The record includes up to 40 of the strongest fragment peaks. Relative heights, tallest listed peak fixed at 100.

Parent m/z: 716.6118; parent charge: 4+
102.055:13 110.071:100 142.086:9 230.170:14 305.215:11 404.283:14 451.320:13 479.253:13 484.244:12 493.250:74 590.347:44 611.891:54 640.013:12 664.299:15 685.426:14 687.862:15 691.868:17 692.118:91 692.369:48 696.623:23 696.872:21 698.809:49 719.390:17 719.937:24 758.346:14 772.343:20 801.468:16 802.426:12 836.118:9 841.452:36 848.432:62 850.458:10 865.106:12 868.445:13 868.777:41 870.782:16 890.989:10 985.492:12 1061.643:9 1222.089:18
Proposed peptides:
  [TMTpro]-VGEEEHVY[Phospho]S[Phospho]FPNK[TMTpro]QK[TMTpro]: 99%
Mods: a TMTpro tag on the N-terminus, phosphorylation on Y8, phosphorylation on S9, a TMTpro tag on K13 and a TMTpro tag on K15; Chemical formula: C104[13C]21H196N24[15N]6O41P2; Share of listed intensity explained: 71%; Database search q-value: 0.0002; From protein: Paxillin (PXN, P49023); Protein positions: 111-125; Organism: Homo sapiens; Observed mass: 2862.418 Da
Ion assignments:
102.055: imm(E)
110.071: imm(H)
305.215: whole tag
404.283: b1
451.320: y1
484.244: b6-H2O^2
493.250: b6^2
590.347: b3
611.891: y5^2
664.299: b8^2
685.426: y6^2
692.118: parent-H3PO4^4
692.369: parent-H3PO4^4+i
698.809: b9-H3PO4^2
719.390: b4
719.937: y7-H3PO4^2
772.343: b10-H3PO4^2
841.452: y8-H3PO4^2
848.432: b5
890.989: y9-H3PO4^2
985.492: b6

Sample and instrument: Material from Homo sapiens was analysed. Experimental condition: material: pancreatic cancer cells. The sample was digested using trypsin. Spectra from Orbitrap Exploris 480, fragmentation method HCD.